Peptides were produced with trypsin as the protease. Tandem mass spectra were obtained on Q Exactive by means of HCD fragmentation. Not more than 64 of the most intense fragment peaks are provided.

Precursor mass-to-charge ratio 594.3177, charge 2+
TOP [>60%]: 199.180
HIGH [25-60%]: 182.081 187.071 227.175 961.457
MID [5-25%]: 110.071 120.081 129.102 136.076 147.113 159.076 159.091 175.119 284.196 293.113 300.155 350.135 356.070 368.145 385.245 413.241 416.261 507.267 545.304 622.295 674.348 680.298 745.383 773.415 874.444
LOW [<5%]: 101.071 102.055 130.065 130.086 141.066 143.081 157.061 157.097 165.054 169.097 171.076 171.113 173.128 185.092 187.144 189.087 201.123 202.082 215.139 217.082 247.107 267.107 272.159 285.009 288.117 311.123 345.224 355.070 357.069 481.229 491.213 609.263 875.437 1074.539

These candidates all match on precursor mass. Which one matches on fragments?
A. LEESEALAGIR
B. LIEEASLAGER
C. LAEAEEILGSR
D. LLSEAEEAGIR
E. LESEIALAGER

Answer D: LLSEAEEAGIR. The b and y ions that match come to 4 for A, 6 for B, 2 for C, 10 for D and 3 for E.

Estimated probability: 99%
Peak identities:
mz,ion
175.119,y(1)
345.224,y(3)
416.261,y(4)
545.304,y(5)
674.348,y(6)
745.383,y(7)
961.457,y(9)
481.229,y(9)++
1074.539,y(10)
227.175,b(2)
199.180,a(2)
171.113,internal-GI
173.128,internal-LS-CO
189.087,internal-SE-CO
201.123,internal-LS
217.082,internal-SE
288.117,internal-SEA
102.055,Imm-E